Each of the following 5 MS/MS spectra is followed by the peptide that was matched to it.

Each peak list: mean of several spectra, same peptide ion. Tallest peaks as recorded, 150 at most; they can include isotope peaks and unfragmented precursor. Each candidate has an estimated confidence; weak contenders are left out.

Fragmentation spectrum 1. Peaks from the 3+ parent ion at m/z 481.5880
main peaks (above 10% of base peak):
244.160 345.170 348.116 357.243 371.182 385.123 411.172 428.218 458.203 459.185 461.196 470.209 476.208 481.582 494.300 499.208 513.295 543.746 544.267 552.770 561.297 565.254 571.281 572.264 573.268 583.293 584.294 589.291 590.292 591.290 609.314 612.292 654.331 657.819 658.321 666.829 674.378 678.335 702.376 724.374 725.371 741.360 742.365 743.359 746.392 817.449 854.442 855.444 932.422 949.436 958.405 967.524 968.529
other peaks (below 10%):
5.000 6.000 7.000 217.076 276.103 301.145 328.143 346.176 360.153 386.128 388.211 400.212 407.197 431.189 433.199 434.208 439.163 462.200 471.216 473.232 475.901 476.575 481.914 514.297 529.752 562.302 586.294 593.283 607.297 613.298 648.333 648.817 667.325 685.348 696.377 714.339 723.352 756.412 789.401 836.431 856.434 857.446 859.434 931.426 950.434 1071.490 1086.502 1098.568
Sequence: KTDMLLSC[Carbamidomethyl]HLPK
Est. probability: 0.99
Alternatives: none found
Formula: C62H107N17O18S2
Matched intensity: 69%
Order taken from the database: none
Marked peaks: 217.076 is TD internal; 244.160 is y2; 328.143 is b3-17; 345.170 is b3; 346.176 is b3 M+1; 348.116 is TDM internal; 357.243 is y3; 360.153 is DML internal; 371.182 is y6^2; 385.123 is SC[Carbamidomethyl]H internal; 386.128 is SC[Carbamidomethyl]H internal M+1; 411.172 is C[Carbamidomethyl]HL internal; 458.203 is b4-18; 459.185 is b4-17; 461.196 is TDML internal; 462.200 is TDML internal M+1; 473.232 is DMLL internal; 475.901 is precursor-17^3; 476.208 is b4; 481.582 is precursor^3; 481.914 is precursor^3 M+1; 494.300 is y4; 543.746 is b9^2; 561.297 is a5; 562.302 is a5 M+1; 571.281 is b5-18; 572.264 is b5-17; 573.268 is b5-17 M+1; 589.291 is b5; 590.292 is b5 M+1; 591.290 is b5 M+2; 607.297 is y10^2; 648.817 is b11^2; 654.331 is y5; 657.819 is y11^2; 658.321 is y11^2 M+1; 674.378 is a6; 685.348 is b6-17; 702.376 is b6; 723.352 is y6-18; 741.360 is y6; 742.365 is y6 M+1; 743.359 is y6 M+2; 789.401 is b7; 836.431 is y7-18; 854.442 is y7; 855.444 is y7 M+1; 856.434 is y7 M+2; 857.446 is y7 M+3; 931.426 is b8-18; 932.422 is b8-17; 949.436 is b8; 950.434 is b8 M+1; 967.524 is y8; 968.529 is y8 M+1; 1086.502 is b9; 1098.568 is y9

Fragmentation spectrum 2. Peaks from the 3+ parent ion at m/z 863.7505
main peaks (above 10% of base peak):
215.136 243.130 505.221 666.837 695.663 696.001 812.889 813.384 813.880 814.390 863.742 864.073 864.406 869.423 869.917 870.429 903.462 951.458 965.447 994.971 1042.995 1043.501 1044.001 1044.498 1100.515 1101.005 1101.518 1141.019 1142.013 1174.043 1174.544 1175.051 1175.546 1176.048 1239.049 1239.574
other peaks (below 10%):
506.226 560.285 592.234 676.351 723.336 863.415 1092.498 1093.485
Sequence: LEFDPSYIYEDVNQSIQHVHR
Est. probability: 0.90
Alternatives: none found
Formula: C116H169N31O37
Matched intensity: 77%
Order taken from the database: L1-E2, P5-Y7, Y9-E10, D11-I16, Q17-R21
Marked peaks: 215.136 is a2; 243.130 is b2; 505.221 is b4; 506.226 is b4 M+1; 666.837 is y11^2; 676.351 is y5; 812.889 is y13^2; 813.384 is y13^2 M+1; 863.742 is precursor^3; 864.073 is precursor^3 M+1; 864.406 is precursor^3 M+2; 869.423 is y14^2; 869.917 is y14^2 M+1; 870.429 is y14^2 M+2; 965.447 is b8; 1042.995 is y17^2; 1043.501 is y17^2 M+1; 1044.001 is y17^2 M+2; 1044.498 is y17^2 M+3; 1100.515 is y18^2; 1101.005 is y18^2 M+1; 1101.518 is y18^2 M+2; 1174.043 is y19^2; 1174.544 is y19^2 M+1; 1175.051 is y19^2 M+2; 1175.546 is y19^2 M+3

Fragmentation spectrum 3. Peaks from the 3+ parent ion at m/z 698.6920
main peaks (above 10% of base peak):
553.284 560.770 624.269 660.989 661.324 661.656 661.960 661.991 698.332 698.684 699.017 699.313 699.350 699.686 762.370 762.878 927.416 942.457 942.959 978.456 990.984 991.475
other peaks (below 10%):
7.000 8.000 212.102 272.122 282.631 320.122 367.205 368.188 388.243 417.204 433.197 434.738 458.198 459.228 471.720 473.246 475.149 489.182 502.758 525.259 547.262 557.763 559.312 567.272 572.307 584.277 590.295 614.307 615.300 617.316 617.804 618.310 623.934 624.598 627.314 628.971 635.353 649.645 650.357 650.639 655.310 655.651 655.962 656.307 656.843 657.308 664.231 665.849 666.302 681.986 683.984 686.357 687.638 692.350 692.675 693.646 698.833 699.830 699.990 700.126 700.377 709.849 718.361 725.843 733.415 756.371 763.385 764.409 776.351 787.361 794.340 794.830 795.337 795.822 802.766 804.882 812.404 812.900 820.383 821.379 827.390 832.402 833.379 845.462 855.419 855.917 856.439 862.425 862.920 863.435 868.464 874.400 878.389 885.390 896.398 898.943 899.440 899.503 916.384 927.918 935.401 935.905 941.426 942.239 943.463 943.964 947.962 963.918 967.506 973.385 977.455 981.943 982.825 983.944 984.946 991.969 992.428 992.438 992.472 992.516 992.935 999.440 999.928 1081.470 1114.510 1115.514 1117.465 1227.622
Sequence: IPSSSVPQALHDPDNIFTR
Est. probability: 0.99
Alternatives: none found
Formula: C92H144N26O30
Matched intensity: 62%
Order taken from the database: S5-V6, P7-A9, P13-D14, N15-R19
Marked peaks: 272.122 is PSS internal; 367.205 is b4-18; 553.284 is b6-18; 557.763 is y9^2; 559.312 is b11^2; 614.307 is y10^2; 650.357 is y5; 656.843 is b13-17^2; 660.989 is y18^3; 661.324 is y18^3 M+1; 661.656 is y18^3 M+2; 661.991 is y18^3 M+3; 692.675 is precursor-18^3; 698.684 is precursor^3; 699.017 is precursor^3 M+1; 699.350 is precursor^3 M+2; 699.686 is precursor^3 M+3; 762.370 is y13^2; 762.878 is y13^2 M+1; 763.385 is y13^2 M+2; 827.390 is b16-18^2; 855.419 is y15^2; 855.917 is y15^2 M+1; 862.425 is y7; 863.435 is y7 M+1; 898.943 is y16^2; 942.457 is y17^2; 942.959 is y17^2 M+1; 943.463 is y17^2 M+2; 943.964 is y17^2 M+3; 977.455 is y8; 990.984 is y18^2; 991.475 is y18^2 M+1; 991.969 is y18^2 M+2; 992.472 is y18^2 M+3; 1114.510 is y9; 1115.514 is y9 M+1; 1227.622 is y10

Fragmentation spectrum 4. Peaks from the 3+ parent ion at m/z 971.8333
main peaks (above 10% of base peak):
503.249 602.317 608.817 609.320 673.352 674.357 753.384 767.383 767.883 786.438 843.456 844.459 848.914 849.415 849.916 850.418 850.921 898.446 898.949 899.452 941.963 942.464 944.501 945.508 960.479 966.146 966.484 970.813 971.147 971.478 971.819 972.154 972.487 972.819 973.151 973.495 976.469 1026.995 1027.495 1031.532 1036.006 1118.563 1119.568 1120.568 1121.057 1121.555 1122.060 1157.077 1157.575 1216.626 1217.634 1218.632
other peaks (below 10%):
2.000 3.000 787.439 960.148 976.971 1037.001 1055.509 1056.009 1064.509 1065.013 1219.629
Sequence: LAGTAPLHAGAGAGAPGYYVSSTGIAVEQAR
Est. probability: 0.90
Alternatives: none found
Formula: C128H201N37O41
Matched intensity: 81%
Order taken from the database: L1-A15, P16-Y18, E28-R31
Marked peaks: 503.249 is y4; 602.317 is y5; 608.817 is b15^2; 609.320 is y12^2; 673.352 is y6; 674.357 is y6 M+1; 767.383 is b18^2; 767.883 is b18^2 M+1; 786.438 is y7; 787.439 is y7 M+1; 843.456 is y8; 844.459 is y8 M+1; 848.914 is b19^2; 849.415 is y16^2; 849.916 is y16^2 M+1; 850.418 is y16^2 M+2; 850.921 is y16^2 M+3; 898.446 is b20^2; 898.949 is b20^2 M+1; 899.452 is b20^2 M+2; 941.963 is b21^2; 942.464 is b21^2 M+1; 944.501 is y9; 945.508 is y9 M+1; 966.146 is precursor-17^3; 966.484 is precursor-17^3 M+1; 971.819 is precursor^3; 972.154 is precursor^3 M+1; 972.487 is precursor^3 M+2; 972.819 is precursor^3 M+3; 976.469 is b22-18^2; 976.971 is b22-18^2 M+1; 1026.995 is b23-18^2; 1027.495 is b23-18^2 M+1; 1031.532 is y10; 1036.006 is b23^2; 1055.509 is b24-18^2; 1056.009 is b24-18^2 M+1; 1064.509 is b24^2; 1065.013 is b24^2 M+1; 1118.563 is y11; 1119.568 is y11 M+1; 1120.568 is y11 M+2; 1216.626 is b15; 1217.634 is b15 M+1; 1218.632 is b15 M+2; 1219.629 is b15 M+3

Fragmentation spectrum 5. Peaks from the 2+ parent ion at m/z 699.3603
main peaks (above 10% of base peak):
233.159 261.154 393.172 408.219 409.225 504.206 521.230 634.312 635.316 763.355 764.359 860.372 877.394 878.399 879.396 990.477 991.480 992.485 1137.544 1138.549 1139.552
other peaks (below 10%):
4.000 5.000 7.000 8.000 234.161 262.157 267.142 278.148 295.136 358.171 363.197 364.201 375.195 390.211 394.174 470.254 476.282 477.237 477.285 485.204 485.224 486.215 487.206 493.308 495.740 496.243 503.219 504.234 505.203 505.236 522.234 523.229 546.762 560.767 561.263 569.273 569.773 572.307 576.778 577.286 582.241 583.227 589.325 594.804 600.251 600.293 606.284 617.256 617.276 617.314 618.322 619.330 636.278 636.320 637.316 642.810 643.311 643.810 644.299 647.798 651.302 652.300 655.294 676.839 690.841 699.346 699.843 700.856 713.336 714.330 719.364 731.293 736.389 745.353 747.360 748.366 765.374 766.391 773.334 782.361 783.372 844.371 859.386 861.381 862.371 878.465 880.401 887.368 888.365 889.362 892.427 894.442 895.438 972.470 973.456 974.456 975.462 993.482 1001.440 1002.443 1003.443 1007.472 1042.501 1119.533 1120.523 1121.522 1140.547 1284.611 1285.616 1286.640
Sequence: LFFLNEIQDMK
Est. probability: 0.99
Alternatives: none found
Formula: C65H100N14O18S
Matched intensity: 86%
Order taken from the database: M10-K11
Marked peaks: 233.159 is a2; 234.161 is a2 M+1; 261.154 is b2; 262.157 is b2 M+1; 267.142 is FF-28 internal; 278.148 is y2; 295.136 is FF internal; 375.195 is FLN internal; 390.211 is b3-18; 393.172 is y3; 394.174 is y3 M+1; 408.219 is b3; 409.225 is b3 M+1; 470.254 is LNEI internal; 485.224 is NEIQ internal; 486.215 is EIQD internal; 495.740 is y8^2; 496.243 is y8^2 M+1; 503.219 is y4-18; 504.206 is y4-17; 504.234 is FLNE internal; 505.203 is y4-17 M+1; 505.236 is FLNE internal M+1; 521.230 is y4; 522.234 is y4 M+1; 523.229 is y4 M+2; 560.767 is y9-17^2; 561.263 is y9-17^2 M+1; 569.273 is y9^2; 569.773 is y9^2 M+1; 617.276 is y5-17; 618.322 is b5-17; 619.330 is b5-17 M+1; 634.312 is y5; 635.316 is y5 M+1; 636.320 is y5 M+2; 637.316 is y5 M+3; 642.810 is y10^2; 643.311 is y10^2 M+1; 643.810 is y10^2 M+2; 690.841 is precursor-17^2; 699.346 is precursor^2; 699.843 is precursor^2 M+1; 745.353 is y6-18; 747.360 is b6-17; 748.366 is b6-17 M+1; 763.355 is y6; 764.359 is y6 M+1; 765.374 is y6 M+2; 859.386 is y7-18; 860.372 is y7-17; 861.381 is y7-17 M+1; 862.371 is y7-17 M+2; 877.394 is y7; 878.399 is y7 M+1; 879.396 is y7 M+2; 880.401 is y7 M+3; 972.470 is y8-18; 973.456 is y8-17; 974.456 is y8-17 M+1; 975.462 is y8-17 M+2; 990.477 is y8; 991.480 is y8 M+1; 992.485 is y8 M+2; 993.482 is y8 M+3; 1119.533 is y9-18; 1137.544 is y9; 1138.549 is y9 M+1; 1139.552 is y9 M+2; 1140.547 is y9 M+3; 1284.611 is y10; 1285.616 is y10 M+1; 1286.640 is y10 M+2

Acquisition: The specimen is from Zea mays. The experiment used CID for fragmentation.